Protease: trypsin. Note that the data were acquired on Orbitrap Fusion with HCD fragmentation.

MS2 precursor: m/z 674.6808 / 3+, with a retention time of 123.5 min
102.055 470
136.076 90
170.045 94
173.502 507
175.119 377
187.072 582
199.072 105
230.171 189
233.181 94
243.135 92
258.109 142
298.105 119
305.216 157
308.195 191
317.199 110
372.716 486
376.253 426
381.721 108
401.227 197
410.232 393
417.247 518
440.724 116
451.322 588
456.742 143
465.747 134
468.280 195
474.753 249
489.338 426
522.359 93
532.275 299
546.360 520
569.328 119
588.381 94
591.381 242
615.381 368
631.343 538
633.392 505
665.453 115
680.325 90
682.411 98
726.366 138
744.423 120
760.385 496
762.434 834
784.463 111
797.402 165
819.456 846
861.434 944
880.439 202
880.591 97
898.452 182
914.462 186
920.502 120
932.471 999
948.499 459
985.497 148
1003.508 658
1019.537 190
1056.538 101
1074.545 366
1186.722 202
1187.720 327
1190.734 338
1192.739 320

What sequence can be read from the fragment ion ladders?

Precursor: m/z 674.6808; charge: 3+; neutral mass: 2021.021 Da.

y ions read from the C-terminal end; the starting point is water plus a proton (19.018):
y1 175.119: +156.101 = R
y3 417.247: +242.128 = a gap that fits E + L/I (order open)
y4 532.275: +115.028 = D
y5 631.343: +99.068 = V
y6 760.385: +129.042 = E
y7 861.434: +101.049 = T
y8 932.471: +71.037 = A
y9 1003.508: +71.037 = A
y10 1074.545: +71.037 = A
Beyond the last y ion, up to the whole peptide (MH+): 947.48 = a stretch that the mass alone does not identify

The b ladder begins at 1.007 (a proton) and is read from the N-terminus:
b1 376.253: +375.246 = A with the terminal +304.21
b2 489.338: +113.085 = L/I
b3 546.360: +57.022 = G
b4 633.392: +87.032 = S
b5 762.434: +129.042 = E
b6 819.456: +57.022 = G
b7 948.499: +129.043 = E
b8 1019.537: +71.038 = A

Reading, N- to C-terminus: [TMTpro]-ALGSEGEAAATEVD{242.128}R (unresolved stretches are given as masses). L = Leu or Ile.

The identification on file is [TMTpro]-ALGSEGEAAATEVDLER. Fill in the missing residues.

242.128: LE, 242.127 by calculation
The whole peptide comes to 2021.024 Da, against 2021.021 measured.

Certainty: 99%
Peak assignments: imm(E) (102.055) | y1 (175.119) | internal EG (187.072) | internal LE (243.135) | internal GEA (258.109) | intact tag (305.216) | b1 (376.253) | y3 (417.247) | b2 (489.338) | y4 (532.275) | b3 (546.360) | b4-H2O (615.381) | y5 (631.343) | b4 (633.392) | b5-H2O (744.423) | y6 (760.385) | b5 (762.434) | b6 (819.456) | y7 (861.434) | y8-H2O (914.462) | a7 (920.502) | y8 (932.471) | b7 (948.499) | y9-H2O (985.497) | y9 (1003.508) | b8 (1019.537) | y10-H2O (1056.538) | y10 (1074.545)